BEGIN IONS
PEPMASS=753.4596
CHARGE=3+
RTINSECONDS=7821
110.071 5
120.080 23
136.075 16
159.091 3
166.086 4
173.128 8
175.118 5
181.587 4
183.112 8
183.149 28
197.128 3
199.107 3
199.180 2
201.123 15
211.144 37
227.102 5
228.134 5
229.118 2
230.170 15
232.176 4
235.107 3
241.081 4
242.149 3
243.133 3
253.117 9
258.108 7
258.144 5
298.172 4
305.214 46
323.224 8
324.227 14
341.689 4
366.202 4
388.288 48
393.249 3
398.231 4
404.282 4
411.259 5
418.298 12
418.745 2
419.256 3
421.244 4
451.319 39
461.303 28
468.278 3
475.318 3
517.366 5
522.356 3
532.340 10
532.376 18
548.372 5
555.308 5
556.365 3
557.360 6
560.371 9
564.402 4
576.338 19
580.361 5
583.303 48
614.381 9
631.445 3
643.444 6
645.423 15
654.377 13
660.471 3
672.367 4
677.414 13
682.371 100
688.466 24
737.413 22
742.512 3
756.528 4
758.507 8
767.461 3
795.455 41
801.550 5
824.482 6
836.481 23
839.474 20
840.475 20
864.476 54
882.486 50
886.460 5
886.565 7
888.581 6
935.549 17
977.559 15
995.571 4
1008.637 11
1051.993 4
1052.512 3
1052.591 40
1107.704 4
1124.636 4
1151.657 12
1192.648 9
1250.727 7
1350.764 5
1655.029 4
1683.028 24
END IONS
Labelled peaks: 120.08 (imm. F); 136.08 (imm. Y); 166.09 (y1+); 173.13 (int. IS-CO); 183.11 (int. IS-H2O); 183.15 (int. PL-CO); 201.12 (int. IS); 211.14 (int. PL); 235.11 (y2-H2O+); 253.12 (y2+); 258.14 (int. SLG); 305.21 (whole tag); 324.23 (int. PLL); 366.20 (y3+); 411.26 (int. PLLS); 532.38 (int. VK[+304.2071]); 555.31 (a2+); 576.34 (y5+); 583.30 (b2+); 631.45 (int. VVK[+304.2071]); 643.44 (int. K[+304.2071]PL); 654.38 (a3+); 682.37 (b3+); 688.47 (int. GVVK[+304.2071]); 742.51 (int. VK[+304.2071]PL); 756.53 (int. K[+304.2071]PLL); 767.46 (a4+); 795.46 (b4+); 864.48 (b5-H2O+); 882.49 (b5+); 977.56 (b6-H2O+); 995.57 (b6+); 1008.64 (y6+); 1052.59 (b7+); 1107.70 (y7+); 1151.66 (b8+); 1250.73 (b9+); 1655.03 (a10+); 1683.03 (b10+)
Proposed sequence: [+304.2071]-DYVISLGVVK[+304.2071]PLLSF
Estimated probability: 99%
Close rivals: nothing close
Modified residues: a TMTpro tag on the N-terminus and a TMTpro tag on K10
Elemental formula: C96[13C]14H178N18[15N]4O27
Intensity explained: 59%
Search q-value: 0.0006
Precursor neutral mass: 2257.357 Da
Stretches of unproven order: D1-Y2, P11-L12

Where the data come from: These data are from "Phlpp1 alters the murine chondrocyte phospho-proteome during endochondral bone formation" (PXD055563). The analysed material came from Mus musculus. Recorded for this sample: material: chondrocytes; extract: total protein (unenriched); fraction: 12. Digestion was done with trypsin. The experiment used Orbitrap Fusion Lumos as its mass spectrometer.